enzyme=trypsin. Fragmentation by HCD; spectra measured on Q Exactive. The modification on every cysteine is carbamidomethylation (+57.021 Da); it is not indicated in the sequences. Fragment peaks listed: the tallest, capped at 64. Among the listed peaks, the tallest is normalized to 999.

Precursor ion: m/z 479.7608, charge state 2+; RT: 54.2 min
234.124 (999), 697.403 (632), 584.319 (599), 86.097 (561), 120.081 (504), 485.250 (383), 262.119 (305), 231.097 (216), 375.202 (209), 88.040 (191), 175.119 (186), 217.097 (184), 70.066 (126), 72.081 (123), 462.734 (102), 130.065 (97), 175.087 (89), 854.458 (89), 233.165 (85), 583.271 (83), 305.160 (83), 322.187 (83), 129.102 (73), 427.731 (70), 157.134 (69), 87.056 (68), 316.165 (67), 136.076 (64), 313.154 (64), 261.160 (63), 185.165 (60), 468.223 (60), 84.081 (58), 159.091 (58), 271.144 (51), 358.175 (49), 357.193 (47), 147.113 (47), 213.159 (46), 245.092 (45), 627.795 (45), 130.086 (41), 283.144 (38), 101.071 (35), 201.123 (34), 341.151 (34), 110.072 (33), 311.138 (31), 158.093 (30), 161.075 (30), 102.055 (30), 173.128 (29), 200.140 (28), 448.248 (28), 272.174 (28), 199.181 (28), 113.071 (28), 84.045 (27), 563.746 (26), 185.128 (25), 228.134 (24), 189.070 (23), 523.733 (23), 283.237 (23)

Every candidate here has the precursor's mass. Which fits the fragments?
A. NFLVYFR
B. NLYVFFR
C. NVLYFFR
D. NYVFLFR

Answer: A, NFLVYFR. The b and y ion matches total 7 for A, 3 for B, 2 for C and 2 for D.

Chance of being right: 0.99
Assignments:
mz,ion
175.119,y1
322.187,y2
485.250,y3
584.319,y4
697.403,y5
262.119,b2
375.202,b3
158.093,y1-NH3
305.160,y2-NH3
468.223,y3-NH3
245.092,b2-NH3
357.193,b3-H2O
358.175,b3-NH3
87.056,a1
234.124,a2
185.165,internal-LV-CO
213.159,internal-LV
233.165,internal-FL-CO
261.160,internal-FL
283.144,internal-YF-CO
311.138,internal-YF
72.081,immonium V
86.097,immonium L/I
120.081,immonium F
136.076,immonium Y